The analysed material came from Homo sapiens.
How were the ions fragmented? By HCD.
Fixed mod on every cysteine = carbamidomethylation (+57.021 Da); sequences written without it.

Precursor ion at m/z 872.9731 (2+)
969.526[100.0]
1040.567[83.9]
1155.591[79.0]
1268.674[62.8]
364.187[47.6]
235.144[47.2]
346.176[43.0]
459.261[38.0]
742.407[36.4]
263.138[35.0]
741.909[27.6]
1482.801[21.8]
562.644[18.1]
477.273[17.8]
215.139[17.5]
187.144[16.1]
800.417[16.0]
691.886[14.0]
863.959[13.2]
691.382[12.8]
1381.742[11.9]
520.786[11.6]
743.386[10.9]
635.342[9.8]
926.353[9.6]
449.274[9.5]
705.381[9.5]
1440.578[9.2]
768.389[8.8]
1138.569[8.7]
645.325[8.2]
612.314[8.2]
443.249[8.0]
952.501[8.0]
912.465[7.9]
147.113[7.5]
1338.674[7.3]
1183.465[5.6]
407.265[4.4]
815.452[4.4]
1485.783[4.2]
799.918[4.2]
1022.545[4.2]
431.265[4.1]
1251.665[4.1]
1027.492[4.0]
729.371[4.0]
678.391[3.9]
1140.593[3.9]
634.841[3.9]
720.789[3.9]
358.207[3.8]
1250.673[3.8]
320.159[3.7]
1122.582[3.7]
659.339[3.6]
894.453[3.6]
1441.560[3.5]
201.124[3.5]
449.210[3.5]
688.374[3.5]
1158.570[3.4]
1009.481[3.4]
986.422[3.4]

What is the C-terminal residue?
K, lysine.

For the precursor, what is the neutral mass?
1743.932 Da = 2 × (m/z − 1.00728).

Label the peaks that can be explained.
147.113: y1+ | 187.144: internal TI-CO | 201.124: internal VT | 215.139: internal TI | 235.144: a2+ | 263.138: b2+ | 346.176: b3-H2O+ | 364.187: b3+ | 407.265: y3+ | 443.249: internal TIID | 449.274: a4+ | 459.261: b4-H2O+ | 477.273: b4+ | 520.786: y9++ | 634.841: y11++ | 678.391: y5+ | 691.382: y12++ | 691.886: y12++ 13C | 705.381: b6+ | 741.909: y13++ | 742.407: y13++ 13C | 799.918: b14++ | 815.452: y6+ | 863.959: prec-H2O++ | 952.501: y8-NH3+ | 969.526: y8+ | 1022.545: y9-H2O+ | 1040.567: y9+ | 1138.569: y10-NH3+ | 1155.591: y10+ | 1250.673: y11-H2O+ | 1251.665: y11-H2O+ 13C | 1268.674: y11+ | 1338.674: b12+ | 1482.801: y13+

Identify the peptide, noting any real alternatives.
YVTIIDAPGHRDFIK, probability 0.99

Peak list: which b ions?
b2, b3, b4, b6, b12 and b14.

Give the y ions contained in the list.
y1, y3, y5, y6, y8, y9, y10, y11, y12 and y13.